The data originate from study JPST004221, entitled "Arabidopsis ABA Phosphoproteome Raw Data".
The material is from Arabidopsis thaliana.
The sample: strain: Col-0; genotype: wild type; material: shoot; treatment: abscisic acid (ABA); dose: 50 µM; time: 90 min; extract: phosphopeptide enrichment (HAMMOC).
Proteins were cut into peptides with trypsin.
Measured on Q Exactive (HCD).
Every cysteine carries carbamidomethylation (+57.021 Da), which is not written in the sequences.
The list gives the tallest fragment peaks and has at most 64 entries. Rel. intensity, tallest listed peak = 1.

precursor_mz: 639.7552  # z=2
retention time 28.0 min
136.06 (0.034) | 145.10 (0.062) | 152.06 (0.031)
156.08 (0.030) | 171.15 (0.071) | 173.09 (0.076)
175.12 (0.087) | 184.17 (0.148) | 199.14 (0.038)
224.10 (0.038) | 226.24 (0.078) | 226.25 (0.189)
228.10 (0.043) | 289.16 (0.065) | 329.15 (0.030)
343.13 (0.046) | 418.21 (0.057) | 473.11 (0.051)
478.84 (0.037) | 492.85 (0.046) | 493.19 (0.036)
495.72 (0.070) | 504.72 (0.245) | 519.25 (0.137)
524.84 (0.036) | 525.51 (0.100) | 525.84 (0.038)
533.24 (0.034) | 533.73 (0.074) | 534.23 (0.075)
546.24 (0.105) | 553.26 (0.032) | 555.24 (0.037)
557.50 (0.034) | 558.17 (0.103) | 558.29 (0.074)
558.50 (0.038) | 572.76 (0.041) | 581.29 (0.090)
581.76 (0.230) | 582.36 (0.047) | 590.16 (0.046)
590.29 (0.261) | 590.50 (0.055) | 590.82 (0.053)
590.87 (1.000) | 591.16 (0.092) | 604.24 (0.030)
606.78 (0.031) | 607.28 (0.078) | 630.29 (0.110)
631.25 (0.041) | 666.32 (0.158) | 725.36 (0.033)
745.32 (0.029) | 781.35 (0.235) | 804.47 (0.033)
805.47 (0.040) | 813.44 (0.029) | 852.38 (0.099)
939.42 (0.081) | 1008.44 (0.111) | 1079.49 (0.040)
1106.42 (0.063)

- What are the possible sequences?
  ATS[Phospho]SADFTENR (95%)

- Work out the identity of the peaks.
  a2 145.10 | b2 173.09 | y1 175.12 | y2 289.16 | b4-H3PO4 329.15 | y3 418.21 | y9-H3PO4++ 504.72 | y4 519.25 | y10-H3PO4++ 555.24 | y10++ 604.24 | y5 666.32 | y6 781.35 | y7 852.38 | y8 939.42 | y9-H3PO4 1008.44 | y9 1106.42